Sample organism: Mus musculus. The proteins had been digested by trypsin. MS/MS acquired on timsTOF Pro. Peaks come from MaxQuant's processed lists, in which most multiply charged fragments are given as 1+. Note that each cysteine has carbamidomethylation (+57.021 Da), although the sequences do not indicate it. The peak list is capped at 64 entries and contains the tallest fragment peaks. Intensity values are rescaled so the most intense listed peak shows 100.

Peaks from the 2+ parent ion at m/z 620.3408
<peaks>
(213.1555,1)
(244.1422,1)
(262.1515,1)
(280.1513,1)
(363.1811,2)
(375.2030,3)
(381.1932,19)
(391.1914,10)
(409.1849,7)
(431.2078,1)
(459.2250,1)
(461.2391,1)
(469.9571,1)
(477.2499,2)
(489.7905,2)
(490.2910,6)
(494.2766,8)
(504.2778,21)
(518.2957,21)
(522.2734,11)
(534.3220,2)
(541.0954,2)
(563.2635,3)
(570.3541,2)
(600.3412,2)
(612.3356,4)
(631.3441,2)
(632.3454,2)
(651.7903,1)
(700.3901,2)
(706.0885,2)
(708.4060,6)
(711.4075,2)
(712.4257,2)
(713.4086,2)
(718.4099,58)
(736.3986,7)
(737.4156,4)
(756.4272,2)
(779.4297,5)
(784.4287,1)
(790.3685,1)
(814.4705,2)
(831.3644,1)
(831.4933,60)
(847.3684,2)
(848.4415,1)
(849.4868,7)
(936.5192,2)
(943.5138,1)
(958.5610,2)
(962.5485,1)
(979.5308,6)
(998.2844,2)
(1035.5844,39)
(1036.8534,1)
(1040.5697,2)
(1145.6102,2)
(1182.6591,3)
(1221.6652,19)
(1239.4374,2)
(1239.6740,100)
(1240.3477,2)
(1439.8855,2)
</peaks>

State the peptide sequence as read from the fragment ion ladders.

The neutral mass calculated from the precursor m/z 620.3408 and charge 2+ is 1238.667 Da.

From a start of water plus a proton (19.018), the y ions read from the C-terminal end:
y2 262.1515: +243.1337 = possibly D + K, or R + S (order not shown)
y3 391.1914: +129.0399 = E
y4 504.2778: +113.0864 = L/I
y(n) 718.4099: +214.1321 = possibly L/I + T (order not shown)
y(n) 831.4933: +113.0834 = L/I
y(n) 1035.5844: +204.0911 = possibly F + G (order not shown)
y(n) 1182.6591: +147.0747 = F
What is left from the last y ion to MH+: 57.02 = G

In the b series, reading runs from the N-terminus and begins at a proton (1.007):
b(n) 409.1849: +408.1776 = a gap (residues unknown)
b(n) 522.2734: +113.0885 = L/I
b(n) 736.3986: +214.1252 = possibly L/I + T (order not shown)
b(n) 849.4868: +113.0882 = L/I
End of the b ladder to MH+ - H2O: 372.18 = tentatively W + W

Partial sequence: GF{204.0911}L{214.1252}LE{243.1337}. I and L are not distinguished.

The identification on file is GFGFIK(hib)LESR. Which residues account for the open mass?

204.0911 = GF (calculated 204.090)
214.1252 = K(hib) (calculated 214.132)
243.1337 = SR (calculated 243.133)
Peptide mass: 1238.666 Da (calculated).

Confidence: fairly confident
Fragment assignments: 262.1515 [y2], 391.1914 [y3], 504.2778 [y4], 718.4099 [y5], 831.4933 [y6], 1035.5844 [y8], 518.2957 [y8 2+], 1182.6591 [y9], 409.1849 [b4], 522.2734 [b5], 736.3986 [b6], 849.4868 [b7], 244.1422 [y2-H2O], 814.4705 [y6-NH3], 381.1932 [a4], 494.2766 [a5], 708.4060 [a6], 1239.6740 [parent], 570.3541 [int IK(hib)LE]